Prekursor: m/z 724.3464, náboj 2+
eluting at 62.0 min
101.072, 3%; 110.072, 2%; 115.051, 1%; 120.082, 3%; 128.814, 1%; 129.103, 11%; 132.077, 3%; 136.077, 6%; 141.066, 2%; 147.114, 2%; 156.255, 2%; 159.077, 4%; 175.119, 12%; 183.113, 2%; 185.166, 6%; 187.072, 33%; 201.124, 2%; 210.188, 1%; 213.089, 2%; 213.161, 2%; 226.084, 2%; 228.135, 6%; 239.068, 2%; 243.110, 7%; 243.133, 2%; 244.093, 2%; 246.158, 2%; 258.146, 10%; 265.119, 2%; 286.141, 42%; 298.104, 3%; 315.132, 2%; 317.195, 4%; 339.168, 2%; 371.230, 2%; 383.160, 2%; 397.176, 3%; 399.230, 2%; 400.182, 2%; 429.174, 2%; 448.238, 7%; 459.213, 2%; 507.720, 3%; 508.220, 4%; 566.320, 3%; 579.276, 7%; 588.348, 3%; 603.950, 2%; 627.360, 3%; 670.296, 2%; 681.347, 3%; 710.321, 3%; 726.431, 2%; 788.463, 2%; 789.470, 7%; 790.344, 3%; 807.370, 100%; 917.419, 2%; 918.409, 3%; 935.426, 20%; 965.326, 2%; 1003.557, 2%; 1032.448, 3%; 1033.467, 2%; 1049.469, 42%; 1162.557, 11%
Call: GEVINQPMMMAAR
Confidence: 99%
Error: +0.1 ppm; From protein: Vinculin (VCL, P18206); Measured neutral mass: 1446.678 Da; Termini: one end was not made by the enzyme; Order not fixed by the main ion series: G1-E2
Peaks accounted for: y1 (175.119); y2 (246.158); y3 (317.195); y4 (448.238); y5 (579.276); y6 (710.321); y7 (807.370); y8 (935.426); y9 (1049.469); y10 (1162.557); b2 (187.072); b3 (286.141); b4 (399.230); y7-17 (790.344); y8-17 (918.409); y9-17 (1032.448); a2 (159.077); a3 (258.146); a4 (371.230); internal VI-28 (185.166); internal VI (213.161); internal IN (228.135); internal NQ (243.110); imm(Q) (101.072)

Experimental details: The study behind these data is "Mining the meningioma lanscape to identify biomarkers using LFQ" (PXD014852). Derived from Homo sapiens. Conditions of this sample: material: brain tumor tissue; clinical group: meningioma. The digest was prepared with trypsin. For these measurements the instrument was Q Exactive and fragmentation was done by HCD.